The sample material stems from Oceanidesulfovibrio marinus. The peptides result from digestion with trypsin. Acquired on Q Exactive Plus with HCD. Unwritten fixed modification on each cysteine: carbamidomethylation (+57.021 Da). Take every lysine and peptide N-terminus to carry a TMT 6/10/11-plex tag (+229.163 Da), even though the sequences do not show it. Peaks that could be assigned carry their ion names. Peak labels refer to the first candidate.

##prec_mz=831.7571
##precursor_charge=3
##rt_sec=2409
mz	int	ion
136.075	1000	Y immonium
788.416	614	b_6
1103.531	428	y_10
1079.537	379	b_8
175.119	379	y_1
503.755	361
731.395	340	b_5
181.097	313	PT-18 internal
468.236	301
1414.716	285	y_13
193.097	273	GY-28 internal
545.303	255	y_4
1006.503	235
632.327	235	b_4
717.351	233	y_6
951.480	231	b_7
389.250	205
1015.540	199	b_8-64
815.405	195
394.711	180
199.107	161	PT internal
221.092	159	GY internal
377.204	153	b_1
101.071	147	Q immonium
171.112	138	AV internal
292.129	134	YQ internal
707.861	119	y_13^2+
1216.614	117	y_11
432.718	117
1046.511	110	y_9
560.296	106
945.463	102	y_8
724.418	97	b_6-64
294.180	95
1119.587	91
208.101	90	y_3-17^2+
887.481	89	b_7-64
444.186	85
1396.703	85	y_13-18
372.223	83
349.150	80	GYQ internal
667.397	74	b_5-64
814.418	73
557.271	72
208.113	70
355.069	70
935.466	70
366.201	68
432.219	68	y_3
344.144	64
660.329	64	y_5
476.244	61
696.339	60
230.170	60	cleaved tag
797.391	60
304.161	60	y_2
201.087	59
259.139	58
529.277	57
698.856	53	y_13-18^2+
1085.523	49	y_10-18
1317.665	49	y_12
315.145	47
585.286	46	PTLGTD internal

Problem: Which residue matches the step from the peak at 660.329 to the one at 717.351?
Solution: With a residue mass of 57.021, glycine (G) matches the gap of 57.022.

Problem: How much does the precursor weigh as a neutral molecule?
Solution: 2492.249 Da, found by subtracting 1.00728 from the m/z and multiplying the difference by 3.

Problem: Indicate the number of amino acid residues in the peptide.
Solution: A total of 21 residues.

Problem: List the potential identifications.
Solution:
* M[+15.9949]PSAVGYQPTLGTDLGDLQER (0.99)

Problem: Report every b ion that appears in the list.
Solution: b1, b4, b5, b6, b7 and b8.

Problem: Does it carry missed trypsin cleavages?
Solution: Missed sites: 0.

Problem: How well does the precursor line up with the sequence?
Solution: The deviation from the calculated m/z of 831.7546 is +3.0 ppm.

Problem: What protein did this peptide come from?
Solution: ATP synthase subunit beta (atpD, A0A6P1ZNR4), residues 269 to 289.